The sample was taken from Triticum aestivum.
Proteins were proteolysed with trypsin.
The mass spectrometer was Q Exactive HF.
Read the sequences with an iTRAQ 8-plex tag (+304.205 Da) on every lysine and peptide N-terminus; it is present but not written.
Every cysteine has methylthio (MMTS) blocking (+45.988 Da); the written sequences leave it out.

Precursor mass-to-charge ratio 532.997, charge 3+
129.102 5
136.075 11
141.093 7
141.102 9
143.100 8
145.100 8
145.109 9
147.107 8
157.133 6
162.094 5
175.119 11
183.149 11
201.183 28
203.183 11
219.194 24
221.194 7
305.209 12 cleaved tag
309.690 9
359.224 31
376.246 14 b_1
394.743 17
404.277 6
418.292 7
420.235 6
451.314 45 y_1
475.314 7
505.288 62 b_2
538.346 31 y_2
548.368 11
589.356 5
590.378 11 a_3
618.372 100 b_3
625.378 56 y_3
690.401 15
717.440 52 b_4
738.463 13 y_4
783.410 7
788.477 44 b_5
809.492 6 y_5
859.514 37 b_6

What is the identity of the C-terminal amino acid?
Lysine (K).

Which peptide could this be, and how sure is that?
AEIVAALSSK
Match confidence: 99%

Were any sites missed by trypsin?
No, none.

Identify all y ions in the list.
y1, y2, y3, y4 and y5.